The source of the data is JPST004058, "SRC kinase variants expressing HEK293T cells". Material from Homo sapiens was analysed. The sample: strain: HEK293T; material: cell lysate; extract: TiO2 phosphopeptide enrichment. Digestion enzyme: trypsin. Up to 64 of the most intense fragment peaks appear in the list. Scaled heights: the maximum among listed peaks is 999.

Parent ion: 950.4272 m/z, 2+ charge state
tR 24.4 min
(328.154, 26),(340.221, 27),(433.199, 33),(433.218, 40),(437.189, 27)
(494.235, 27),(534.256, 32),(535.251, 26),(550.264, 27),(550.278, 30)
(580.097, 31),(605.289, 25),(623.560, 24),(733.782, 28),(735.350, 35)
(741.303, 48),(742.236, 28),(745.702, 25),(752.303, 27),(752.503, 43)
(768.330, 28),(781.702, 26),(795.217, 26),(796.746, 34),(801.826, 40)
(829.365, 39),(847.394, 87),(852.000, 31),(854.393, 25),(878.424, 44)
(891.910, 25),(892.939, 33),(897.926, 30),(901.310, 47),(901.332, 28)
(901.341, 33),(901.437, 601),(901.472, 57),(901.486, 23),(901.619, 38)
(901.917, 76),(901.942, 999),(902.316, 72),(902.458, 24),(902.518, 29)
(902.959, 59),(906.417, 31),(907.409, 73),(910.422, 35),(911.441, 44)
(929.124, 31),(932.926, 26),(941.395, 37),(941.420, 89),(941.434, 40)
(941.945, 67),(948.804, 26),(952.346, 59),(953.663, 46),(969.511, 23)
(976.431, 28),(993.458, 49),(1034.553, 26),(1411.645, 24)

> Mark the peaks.
precursor-H3PO4^2 901.437, precursor-H2O^2 941.420, b8 907.409, y9 993.458, b6 735.350, y3 433.199, y4 534.256, y8 906.417, b4 550.278, b9-H2O 976.431, b3 437.189, y5 605.289

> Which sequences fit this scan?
{"RLS(ph)LGQGDSTEAATEER": 0.99}

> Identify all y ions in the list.
y3, y4, y5, y8 and y9.

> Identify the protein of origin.
Protein FAM83H (FAM83H, Q6ZRV2), residues 1001 to 1017.

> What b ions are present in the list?
b3, b4, b6 and b8.

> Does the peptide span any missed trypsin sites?
Yes, 1: after R1.